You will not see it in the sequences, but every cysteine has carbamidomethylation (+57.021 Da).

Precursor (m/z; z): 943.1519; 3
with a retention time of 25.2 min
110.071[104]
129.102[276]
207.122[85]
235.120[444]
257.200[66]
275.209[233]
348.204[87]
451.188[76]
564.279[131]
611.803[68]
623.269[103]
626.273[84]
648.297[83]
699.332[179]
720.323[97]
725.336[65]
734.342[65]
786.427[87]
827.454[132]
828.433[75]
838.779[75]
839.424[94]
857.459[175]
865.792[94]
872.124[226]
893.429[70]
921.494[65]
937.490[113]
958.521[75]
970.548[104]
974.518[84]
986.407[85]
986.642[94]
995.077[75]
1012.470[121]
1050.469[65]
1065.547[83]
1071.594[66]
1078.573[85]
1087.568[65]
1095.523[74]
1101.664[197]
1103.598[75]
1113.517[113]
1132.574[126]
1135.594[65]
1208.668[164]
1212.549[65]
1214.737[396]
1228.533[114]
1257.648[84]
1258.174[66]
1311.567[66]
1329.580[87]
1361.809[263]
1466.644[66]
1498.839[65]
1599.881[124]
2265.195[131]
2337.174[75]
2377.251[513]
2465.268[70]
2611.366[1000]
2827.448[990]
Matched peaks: 275.209 is y2, 1101.664 is y9, 1214.737 is y10, 1361.809 is y11, 1132.574 is y18²⁺, 2377.251 is y19, 1257.648 is y20²⁺, 838.779 is y20³⁺, 2611.366 is y21, 451.188 is b4, 564.279 is b5, 986.407 is b8, 1228.533 is b10, 1329.580 is b11, 1466.644 is b12, 1050.469 is b17²⁺, 129.102 is y1-H2O, 257.200 is y2-H2O, 1311.567 is b11-H2O, 2827.448 is precursor, 235.120 is int PH, 348.204 is int PHL, 110.071 is Imm-H
Peptide call: TDPHLCDFLETHFLDEEVKLIKK, probability 99%
Calculated mass: 2826.4262 Da
Taxon: Homo sapiens
Residues the ladder does not order: T1-D2, C6-F8, L9-E10, D15-E17, V18-I21

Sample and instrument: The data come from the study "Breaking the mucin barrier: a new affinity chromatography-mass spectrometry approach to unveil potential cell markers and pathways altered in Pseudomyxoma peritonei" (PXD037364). Species in the dataset: Homo sapiens and Trypanosoma cruzi cruzi. The digest was prepared with trypsin. Instrument: TripleTOF 6600.